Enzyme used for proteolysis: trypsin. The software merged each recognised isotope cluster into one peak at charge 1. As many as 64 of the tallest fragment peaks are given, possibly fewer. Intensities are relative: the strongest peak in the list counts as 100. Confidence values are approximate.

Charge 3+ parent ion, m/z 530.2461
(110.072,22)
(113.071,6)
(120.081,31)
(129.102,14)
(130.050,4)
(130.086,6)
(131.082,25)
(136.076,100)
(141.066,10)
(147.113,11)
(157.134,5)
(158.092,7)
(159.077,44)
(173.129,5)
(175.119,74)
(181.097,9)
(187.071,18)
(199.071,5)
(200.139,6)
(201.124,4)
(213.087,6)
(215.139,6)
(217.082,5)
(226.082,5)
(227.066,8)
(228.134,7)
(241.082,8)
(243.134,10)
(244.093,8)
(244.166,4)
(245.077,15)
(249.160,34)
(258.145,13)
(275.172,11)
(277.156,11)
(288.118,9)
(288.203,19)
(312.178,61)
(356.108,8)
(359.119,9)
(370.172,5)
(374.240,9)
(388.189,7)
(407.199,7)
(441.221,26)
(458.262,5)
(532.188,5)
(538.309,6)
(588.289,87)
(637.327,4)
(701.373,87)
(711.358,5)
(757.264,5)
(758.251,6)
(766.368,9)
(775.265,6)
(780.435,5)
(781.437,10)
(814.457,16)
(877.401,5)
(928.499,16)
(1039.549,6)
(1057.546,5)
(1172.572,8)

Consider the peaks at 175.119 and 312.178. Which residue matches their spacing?
Taking the difference yields 137.059, in agreement with histidine (H), residue mass 137.059.

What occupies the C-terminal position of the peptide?
Arginine, symbol R.

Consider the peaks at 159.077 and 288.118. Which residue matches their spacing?
Gap of 129.041 observed, consistent with residue mass 129.043 for glutamate (E).

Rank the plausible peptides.
1. TGEEDENILFEHR [very high]

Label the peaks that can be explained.
701.373 (y_5), 588.289 (y_4), 175.119 (y_1), 312.178 (y_2), 159.077 (b_2), 120.081 (Imm-F), 441.221 (y_3), 131.082 (a_2), 110.072 (Imm-H), 187.071 (int GE), 928.499 (y_7), 814.457 (y_6), 245.077 (int ED), 141.066 (b_2-H2O), 359.119 (int DEN), 288.118 (b_3), 227.066 (int ED-H2O), 244.093 (int EN), 1172.572 (y_9), 158.092 (y_1-NH3), 228.134 (int NI), 200.139 (int NI-CO), 758.251 (b_7-NH3), 532.188 (b_5), 1057.546 (y_8), 226.082 (int EN-H2O), 217.082 (int ED-CO), 757.264 (b_7-H2O)